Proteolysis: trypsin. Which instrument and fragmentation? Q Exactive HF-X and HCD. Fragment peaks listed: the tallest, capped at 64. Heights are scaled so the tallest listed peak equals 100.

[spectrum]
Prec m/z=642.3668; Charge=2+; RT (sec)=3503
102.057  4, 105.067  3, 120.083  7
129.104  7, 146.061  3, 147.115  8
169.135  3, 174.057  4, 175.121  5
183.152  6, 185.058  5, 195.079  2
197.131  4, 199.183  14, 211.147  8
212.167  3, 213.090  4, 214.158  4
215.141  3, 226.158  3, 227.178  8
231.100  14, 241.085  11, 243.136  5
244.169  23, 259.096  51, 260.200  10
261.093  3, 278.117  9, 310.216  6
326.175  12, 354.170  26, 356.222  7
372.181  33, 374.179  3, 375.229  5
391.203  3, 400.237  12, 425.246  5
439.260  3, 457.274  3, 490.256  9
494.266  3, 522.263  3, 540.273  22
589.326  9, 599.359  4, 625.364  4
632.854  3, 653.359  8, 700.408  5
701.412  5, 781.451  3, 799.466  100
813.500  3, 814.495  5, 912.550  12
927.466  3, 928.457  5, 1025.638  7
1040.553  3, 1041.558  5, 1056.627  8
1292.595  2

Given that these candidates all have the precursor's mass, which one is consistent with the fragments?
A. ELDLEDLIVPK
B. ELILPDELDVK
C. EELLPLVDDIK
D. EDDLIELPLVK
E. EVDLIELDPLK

C, that is, EELLPLVDDIK. Ion matches (b and y): 4 for A, 3 for B, 11 for C, 1 for D and 3 for E.

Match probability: 99%
Assignments:
102.057 → a1+
129.104 → y1-H2O+
147.115 → y1+
183.152 → int LP-CO
199.183 → int LL-CO
211.147 → int LP
215.141 → int EL-CO
227.178 → int LL
231.100 → a2+
241.085 → b2-H2O+
243.136 → int EL
259.096 → b2+
260.200 → y2+
310.216 → int PLV
354.170 → b3-H2O+
356.222 → int ELL
372.181 → b3+
375.229 → y3+
400.237 → y7++
425.246 → int PLVD
490.256 → y4+
540.273 → int PLVDD
589.326 → y5+
653.359 → int PLVDDI
781.451 → y7-H2O+
799.466 → y7+
912.550 → y8+
1025.638 → y9+